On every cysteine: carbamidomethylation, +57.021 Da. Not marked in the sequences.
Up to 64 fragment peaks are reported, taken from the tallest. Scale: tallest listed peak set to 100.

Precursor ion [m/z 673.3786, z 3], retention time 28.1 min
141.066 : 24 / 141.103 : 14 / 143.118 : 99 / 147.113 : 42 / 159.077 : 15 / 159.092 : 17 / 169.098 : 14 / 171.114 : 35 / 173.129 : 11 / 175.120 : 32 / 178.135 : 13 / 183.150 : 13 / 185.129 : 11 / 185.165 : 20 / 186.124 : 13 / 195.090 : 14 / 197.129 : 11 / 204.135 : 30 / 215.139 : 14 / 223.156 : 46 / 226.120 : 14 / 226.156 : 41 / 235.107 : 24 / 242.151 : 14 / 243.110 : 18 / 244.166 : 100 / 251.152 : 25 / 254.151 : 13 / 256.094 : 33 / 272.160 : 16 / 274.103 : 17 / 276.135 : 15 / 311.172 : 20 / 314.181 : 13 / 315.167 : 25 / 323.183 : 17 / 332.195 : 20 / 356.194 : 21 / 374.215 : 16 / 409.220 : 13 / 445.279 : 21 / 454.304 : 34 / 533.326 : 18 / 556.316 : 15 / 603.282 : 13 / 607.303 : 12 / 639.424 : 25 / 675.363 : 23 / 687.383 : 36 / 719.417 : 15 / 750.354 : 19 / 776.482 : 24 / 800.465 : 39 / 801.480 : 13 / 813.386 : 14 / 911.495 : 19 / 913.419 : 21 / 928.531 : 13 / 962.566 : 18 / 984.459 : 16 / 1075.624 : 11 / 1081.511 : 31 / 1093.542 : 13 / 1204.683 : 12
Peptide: GITGIEDKELWHGKPLPK
Match probability: 99%
Other candidates: none found
Modified residues: none
Error: +7.1 ppm
Explained intensity: 36%
Cleavages seen: 9 of 17
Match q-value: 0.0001
Protein's organism: Cavia porcellus
Order not fixed by the main ion series: G1-I2, G4-K8, E9-L10, G13-K14, P15-L16
What each peak is:
147.113: y1
244.166: y2
454.304: y4
639.424: y6
776.482: y7
962.566: y8
1204.683: y10
171.114: b2
272.160: b3
226.156: y2-H2O
254.151: b3-H2O
311.172: b4-H2O
143.118: a2
323.183: internal HGK
159.092: immonium W

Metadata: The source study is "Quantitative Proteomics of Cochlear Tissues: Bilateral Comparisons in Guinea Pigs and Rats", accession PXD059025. Species in the dataset: Rattus norvegicus and Cavia porcellus. Sample details: run type: fraction series; material: cochlea (whole tissue); health: healthy; extract: SDS-PAGE in-gel trypsin digest; fraction: gel slice 4. Enzyme used for proteolysis: trypsin. Instrument: Q Exactive, HCD.